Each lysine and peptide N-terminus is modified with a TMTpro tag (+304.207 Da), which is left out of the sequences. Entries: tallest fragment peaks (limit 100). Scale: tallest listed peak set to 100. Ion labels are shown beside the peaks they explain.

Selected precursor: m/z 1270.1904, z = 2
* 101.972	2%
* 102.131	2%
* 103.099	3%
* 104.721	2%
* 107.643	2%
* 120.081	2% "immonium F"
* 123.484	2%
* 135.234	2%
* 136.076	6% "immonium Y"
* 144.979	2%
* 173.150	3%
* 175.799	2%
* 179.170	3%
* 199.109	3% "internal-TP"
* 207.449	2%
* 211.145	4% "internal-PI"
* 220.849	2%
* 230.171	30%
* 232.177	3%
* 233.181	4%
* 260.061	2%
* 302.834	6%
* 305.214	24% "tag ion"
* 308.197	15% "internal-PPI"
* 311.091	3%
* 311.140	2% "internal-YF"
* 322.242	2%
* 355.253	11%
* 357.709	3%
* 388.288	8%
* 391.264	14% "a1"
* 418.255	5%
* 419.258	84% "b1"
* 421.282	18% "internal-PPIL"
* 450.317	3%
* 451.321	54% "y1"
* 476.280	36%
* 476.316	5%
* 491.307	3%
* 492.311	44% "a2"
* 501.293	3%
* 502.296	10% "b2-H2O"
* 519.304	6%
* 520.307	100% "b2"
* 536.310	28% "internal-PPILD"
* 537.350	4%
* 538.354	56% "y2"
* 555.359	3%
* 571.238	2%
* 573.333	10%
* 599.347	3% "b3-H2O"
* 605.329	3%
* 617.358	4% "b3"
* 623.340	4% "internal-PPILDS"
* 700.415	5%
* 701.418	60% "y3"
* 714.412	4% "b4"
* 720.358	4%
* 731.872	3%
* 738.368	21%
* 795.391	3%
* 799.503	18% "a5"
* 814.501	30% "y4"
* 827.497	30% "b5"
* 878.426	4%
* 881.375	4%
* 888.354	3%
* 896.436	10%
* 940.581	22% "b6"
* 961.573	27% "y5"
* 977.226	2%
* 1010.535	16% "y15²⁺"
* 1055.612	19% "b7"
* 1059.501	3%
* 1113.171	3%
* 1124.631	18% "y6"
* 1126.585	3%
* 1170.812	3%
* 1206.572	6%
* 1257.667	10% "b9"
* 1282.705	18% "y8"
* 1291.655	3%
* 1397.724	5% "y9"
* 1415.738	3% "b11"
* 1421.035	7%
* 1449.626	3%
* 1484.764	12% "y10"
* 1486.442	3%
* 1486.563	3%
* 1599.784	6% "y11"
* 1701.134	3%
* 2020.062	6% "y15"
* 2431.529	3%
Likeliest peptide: NTPPILDSDGTYFLYSK
Reliability: very high
PTMs: only the fixed ones | Calculated mass: 2538.3503 Da | Mass error: +6.3 ppm | Bond coverage: 15 of 16 | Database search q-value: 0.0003 | Order not fixed by the main ion series: G10-T11

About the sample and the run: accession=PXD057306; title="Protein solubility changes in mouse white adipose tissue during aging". Taxon: Mus musculus. The sample: run type: fraction series; material: white adipose tissue; fraction: basic pH reverse phase fraction 40. Peptides were produced with trypsin as the protease. Peptides were fragmented with HCD and the spectra were recorded on Q Exactive HF.